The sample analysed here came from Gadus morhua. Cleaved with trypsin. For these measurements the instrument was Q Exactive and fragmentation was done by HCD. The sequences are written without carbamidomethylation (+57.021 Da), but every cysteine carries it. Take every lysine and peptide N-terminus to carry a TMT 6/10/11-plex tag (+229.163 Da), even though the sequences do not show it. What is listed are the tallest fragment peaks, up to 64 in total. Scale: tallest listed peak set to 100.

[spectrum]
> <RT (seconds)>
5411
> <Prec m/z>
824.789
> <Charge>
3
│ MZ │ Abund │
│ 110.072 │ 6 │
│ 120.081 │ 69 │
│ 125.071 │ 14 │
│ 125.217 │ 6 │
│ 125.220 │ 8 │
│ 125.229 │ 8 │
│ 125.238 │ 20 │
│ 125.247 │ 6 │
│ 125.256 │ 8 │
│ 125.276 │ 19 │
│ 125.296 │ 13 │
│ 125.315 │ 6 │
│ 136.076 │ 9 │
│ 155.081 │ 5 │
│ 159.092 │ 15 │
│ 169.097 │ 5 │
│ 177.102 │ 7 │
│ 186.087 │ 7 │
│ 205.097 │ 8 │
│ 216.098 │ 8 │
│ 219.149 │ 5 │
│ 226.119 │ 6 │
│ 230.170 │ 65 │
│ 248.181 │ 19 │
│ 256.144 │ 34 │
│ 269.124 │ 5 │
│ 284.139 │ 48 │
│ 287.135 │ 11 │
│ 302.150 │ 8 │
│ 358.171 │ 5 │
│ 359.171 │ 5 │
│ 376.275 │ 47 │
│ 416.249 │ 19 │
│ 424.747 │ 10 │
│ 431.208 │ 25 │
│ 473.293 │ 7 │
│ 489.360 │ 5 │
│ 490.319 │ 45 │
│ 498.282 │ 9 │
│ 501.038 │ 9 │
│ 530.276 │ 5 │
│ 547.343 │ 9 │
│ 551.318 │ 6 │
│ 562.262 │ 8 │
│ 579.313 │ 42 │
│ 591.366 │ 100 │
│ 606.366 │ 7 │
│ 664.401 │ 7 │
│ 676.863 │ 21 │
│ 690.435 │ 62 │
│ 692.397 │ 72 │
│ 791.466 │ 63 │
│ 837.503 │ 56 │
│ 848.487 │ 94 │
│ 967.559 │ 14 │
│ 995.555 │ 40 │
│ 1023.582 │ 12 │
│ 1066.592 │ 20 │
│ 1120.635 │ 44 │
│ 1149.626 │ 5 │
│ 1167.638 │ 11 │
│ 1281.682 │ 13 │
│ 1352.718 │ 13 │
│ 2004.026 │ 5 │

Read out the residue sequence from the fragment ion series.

Since the precursor at m/z 824.789 has charge 3+, its neutral mass is 2471.345 Da.

Reading from the C-terminal end, the y series starts at water plus a proton (19.018):
y1 376.275: +357.257 = K(+229.16)
y2 490.319: +114.044 = N
y3 591.366: +101.047 = T
y4 690.435: +99.069 = V
y5 837.503: +147.068 = F
y6 1023.582: +186.079 = W
y7 1120.635: +97.053 = P
Spacing between the final y ion and MH+: 1351.72 = a gap of unknown composition

b series read N-terminus first; origin at a proton (1.007):
b1 416.249: +415.242 = W with the terminal +229.16
b2 579.313: +163.064 = Y
b3 692.397: +113.084 = L/I
b4 791.466: +99.069 = V
b5 848.487: +57.021 = G
b6 995.555: +147.068 = F
b7 1066.592: +71.037 = A
b8 1167.638: +101.046 = T
b9 1281.682: +114.044 = N
b10 1352.718: +71.036 = A

Result: WYLVGFATNAPWFVTNK, 2471.341 Da (calculated). Note that the steps do not separate L from I.

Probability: 0.99
What each peak is:
m/z 591.366: y3
m/z 848.487: b5
m/z 692.397: b3
m/z 120.081: F immonium
m/z 230.170: intact tag
m/z 791.466: b4
m/z 690.435: y4
m/z 837.503: y5
m/z 284.139: int PW
m/z 376.275: y1
m/z 490.319: y2
m/z 1120.635: y7
m/z 579.313: b2
m/z 995.555: b6
m/z 256.144: int PW-CO
m/z 431.208: int PWF
m/z 1066.592: b7
m/z 416.249: b1
m/z 159.092: W immonium
m/z 967.559: a6
m/z 1352.718: b10
m/z 1281.682: b9
m/z 1023.582: y6
m/z 287.135: int ATN
m/z 1167.638: b8
m/z 136.076: Y immonium
m/z 205.097: int GF
m/z 216.098: int TN
m/z 664.401: a3
m/z 473.293: y2-NH3
m/z 186.087: int NA
m/z 177.102: int GF-CO
m/z 551.318: a2
m/z 358.171: int ATNA
m/z 1149.626: b8-H2O
m/z 269.124: int ATN-H2O
m/z 169.097: int AP
m/z 530.276: int PWFV